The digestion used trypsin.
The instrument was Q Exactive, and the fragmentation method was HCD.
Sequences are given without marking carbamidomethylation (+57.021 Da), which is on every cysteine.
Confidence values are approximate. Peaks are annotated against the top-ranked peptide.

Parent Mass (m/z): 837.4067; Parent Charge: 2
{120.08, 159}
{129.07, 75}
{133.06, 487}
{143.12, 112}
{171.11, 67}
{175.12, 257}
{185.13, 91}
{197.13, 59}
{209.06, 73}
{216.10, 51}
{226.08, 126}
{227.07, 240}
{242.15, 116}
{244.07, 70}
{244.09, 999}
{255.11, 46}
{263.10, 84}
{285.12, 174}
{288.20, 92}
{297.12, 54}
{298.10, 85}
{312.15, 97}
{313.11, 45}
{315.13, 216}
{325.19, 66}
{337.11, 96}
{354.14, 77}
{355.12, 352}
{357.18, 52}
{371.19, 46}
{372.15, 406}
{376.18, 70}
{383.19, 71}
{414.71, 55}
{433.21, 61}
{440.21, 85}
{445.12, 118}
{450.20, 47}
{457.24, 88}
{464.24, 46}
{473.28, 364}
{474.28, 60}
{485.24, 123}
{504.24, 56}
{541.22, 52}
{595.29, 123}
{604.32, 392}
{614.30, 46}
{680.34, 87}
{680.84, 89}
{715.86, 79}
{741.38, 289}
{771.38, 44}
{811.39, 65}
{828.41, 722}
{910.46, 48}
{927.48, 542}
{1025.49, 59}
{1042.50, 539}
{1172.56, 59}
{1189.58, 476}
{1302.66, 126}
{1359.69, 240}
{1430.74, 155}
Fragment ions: 175.12 is y1 +R, 288.20 is y2 +I, 473.28 is y4 +GQ, 604.32 is y5 +M, 741.38 is y6 +H, 828.41 is y7 +S, 414.71 is y7++, 927.48 is y8 +V, 464.24 is y8++, 1042.50 is y9 +D, 1189.58 is y10 +F, 595.29 is y10++, 1302.66 is y11 +L, 1359.69 is y12 +G, 680.34 is y12++, 715.86 is y13++ +A, 244.09 is b2 +DQ, 315.13 is b3 +A, 372.15 is b4 +G, 485.24 is b5 +L, 811.39 is y7-NH3, 910.46 is y8-NH3, 1025.49 is y9-NH3, 1172.56 is y10-NH3, 771.38 is y14-NH3++, 226.08 is b2-H2O, 227.07 is b2-NH3, 297.12 is b3-H2O, 298.10 is b3-NH3, 354.14 is b4-H2O, 355.12 is b4-NH3, 614.30 is b6-H2O, 216.10 is a2, 457.24 is a5, 129.07 is internal AG, 143.12 is internal GL-CO, 171.11 is internal GL, 242.15 is internal QI, 263.10 is internal FD, 376.18 is internal LFD, 433.21 is internal GLFD, 120.08 is imm. F, 680.84 is y12++ M+1
ID: DQAGLFDVSHMGQIR 0.99
Modifications: none; Calculated monoisotopic mass: 1672.7991 Da; Error: -0.2 ppm; Share of listed intensity explained: 80%; Cleavages seen: 12 of 14; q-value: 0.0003; Measured neutral mass: 1672.799 Da; Residues whose order the peaks leave open: D1-Q2, G12-Q13